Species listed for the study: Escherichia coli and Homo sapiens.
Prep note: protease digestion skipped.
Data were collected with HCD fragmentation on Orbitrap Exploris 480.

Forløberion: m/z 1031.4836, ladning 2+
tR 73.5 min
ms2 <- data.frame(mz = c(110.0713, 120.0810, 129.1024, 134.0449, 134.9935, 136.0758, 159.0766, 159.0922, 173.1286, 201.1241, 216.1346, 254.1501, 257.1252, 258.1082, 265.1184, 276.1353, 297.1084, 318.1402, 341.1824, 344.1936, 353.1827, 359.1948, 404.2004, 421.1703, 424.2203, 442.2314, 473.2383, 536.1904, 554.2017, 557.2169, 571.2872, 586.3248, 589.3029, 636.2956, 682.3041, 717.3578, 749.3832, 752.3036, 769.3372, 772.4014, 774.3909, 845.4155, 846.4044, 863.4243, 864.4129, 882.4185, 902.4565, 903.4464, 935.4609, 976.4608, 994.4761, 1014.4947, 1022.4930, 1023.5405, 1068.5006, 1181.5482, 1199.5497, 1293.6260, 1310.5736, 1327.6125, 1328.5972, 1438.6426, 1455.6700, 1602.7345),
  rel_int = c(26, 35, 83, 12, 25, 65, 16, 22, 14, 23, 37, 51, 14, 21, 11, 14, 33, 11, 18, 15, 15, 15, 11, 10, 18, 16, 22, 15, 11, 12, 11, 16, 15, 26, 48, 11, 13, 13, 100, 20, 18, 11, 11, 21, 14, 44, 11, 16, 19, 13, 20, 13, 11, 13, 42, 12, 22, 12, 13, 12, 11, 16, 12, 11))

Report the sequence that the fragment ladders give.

Precursor (2+) at m/z 1031.4836: neutral mass 2060.953 Da.

y series, reading in from the C-terminus, initial value water plus a proton (19.018):
y1 134.0449: +115.0271 = D
y2 297.1084: +163.0635 = Y
y4 554.2017: +257.0933 = maybe E + Q; order not shown
y5 682.3041: +128.1024 = K
y6 769.3372: +87.0331 = S
y7 882.4185: +113.0813 = L/I
y8 1068.5006: +186.0821 = W
y9 1199.5497: +131.0491 = M
y10 1327.6125: +128.0628 = Q
y11 1455.6700: +128.0575 = Q
y12 1602.7345: +147.0645 = F
What remains between the final y ion and the whole peptide (MH+)? 459.23 = a stretch that the mass alone does not identify

b fragments, read from the N-terminus, starting with one proton (1.007):
b2 159.0766: +158.0693 = maybe A + S, or G + T; order not shown
b4 359.1948: +200.1182 = maybe L/I + S, or T + V; order not shown
b 863.4243: +504.2295 = a stretch that the mass alone does not identify
b 994.4761: +131.0518 = M
b 1293.6260: +299.1499 = maybe L/I + W; order not shown

Across the two ladders, b 359.1948 to the complement of y 1602.7345: 101.04 = T

Sequence with mass gaps: <gap 158.0693><gap 200.1182>TFQQMWLSK<gap 257.0933>YD. L stands for leucine or isoleucine, which have the same mass.

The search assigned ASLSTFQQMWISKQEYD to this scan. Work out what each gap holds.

158.0693 = AS (calculated 158.069)
200.1182 = LS (calculated 200.116)
257.0933 = QE (calculated 257.101)
Calculated mass 2060.951 Da; observed 2060.953 Da.

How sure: 99%
Ions assigned:
y1	134.0449
y2	297.1084
y4	554.2017
y5	682.3041
y6	769.3372
y7	882.4185
y8	1068.5006
y9	1199.5497
y10	1327.6125
y11	1455.6700
y12	1602.7345
b2	159.0766
b4	359.1948
b8	863.4243
b9	994.4761
b11	1293.6260
y4-H2O	536.1904
y6-NH3	752.3036
y7-H2O	864.4129
y9-H2O	1181.5482
y10-NH3	1310.5736
y11-NH3	1438.6426
b3-H2O	254.1501
b4-H2O	341.1824
b5-H2O	442.2314
b6-H2O	589.3029
b7-H2O	717.3578
b8-H2O	845.4155
b8-NH3	846.4044
b9-H2O	976.4608
precursor-H2O++	1022.4930
internal SL-CO	173.1286
internal SL	201.1241
internal SK	216.1346
internal QQ	257.1252
internal QE	258.1082
internal FQ	276.1353
internal SKQ	344.1936
internal QEY	421.1703
internal SKQE	473.2383
imm(F)	120.0810
imm(Y)	136.0758
imm(W)	159.0922